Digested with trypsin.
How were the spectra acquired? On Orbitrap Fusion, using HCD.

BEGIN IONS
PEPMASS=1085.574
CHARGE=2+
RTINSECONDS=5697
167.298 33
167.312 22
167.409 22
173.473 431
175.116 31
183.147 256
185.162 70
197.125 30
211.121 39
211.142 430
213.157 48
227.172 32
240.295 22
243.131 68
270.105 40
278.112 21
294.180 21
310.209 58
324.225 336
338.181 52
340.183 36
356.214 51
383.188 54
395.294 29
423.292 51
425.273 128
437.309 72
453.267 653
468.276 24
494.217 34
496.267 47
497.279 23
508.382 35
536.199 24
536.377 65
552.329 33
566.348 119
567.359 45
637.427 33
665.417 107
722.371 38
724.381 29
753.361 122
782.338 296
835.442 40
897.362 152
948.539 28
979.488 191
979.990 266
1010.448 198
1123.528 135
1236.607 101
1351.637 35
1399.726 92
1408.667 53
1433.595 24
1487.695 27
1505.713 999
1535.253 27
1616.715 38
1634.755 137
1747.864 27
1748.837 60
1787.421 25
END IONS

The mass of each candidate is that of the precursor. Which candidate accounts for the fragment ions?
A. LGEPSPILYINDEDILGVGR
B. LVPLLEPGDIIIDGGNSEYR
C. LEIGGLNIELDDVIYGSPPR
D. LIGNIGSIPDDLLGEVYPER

Result: B, LVPLLEPGDIIIDGGNSEYR. The b and y ions that match come to 1 for A, 18 for B, 3 for C and 2 for D.

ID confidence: very high, 99%
Ions assigned:
m/z 1505.713: y14
m/z 453.267: PLLE internal
m/z 211.142: PL internal
m/z 324.225: PLL internal
m/z 782.338: y7
m/z 979.990: y18^2 13C
m/z 183.147: PL-28 internal
m/z 1010.448: y9
m/z 979.488: y18^2
m/z 897.362: y8
m/z 1634.755: y15
m/z 1123.528: y10
m/z 753.361: y14^2
m/z 665.417: b6
m/z 1236.607: y11
m/z 185.162: a2
m/z 243.131: LE internal
m/z 536.377: b5
m/z 310.209: b3
m/z 383.188: PGDI internal
m/z 1408.667: y13
m/z 338.181: y2
m/z 423.292: b4
m/z 356.214: LLE internal
m/z 213.157: b2
m/z 270.105: PGD internal
m/z 340.183: LEP internal
m/z 1351.637: y12
m/z 508.382: a5
m/z 637.427: a6
m/z 227.172: LL internal
m/z 175.116: y1
m/z 197.125: VP internal
m/z 1487.695: y14-18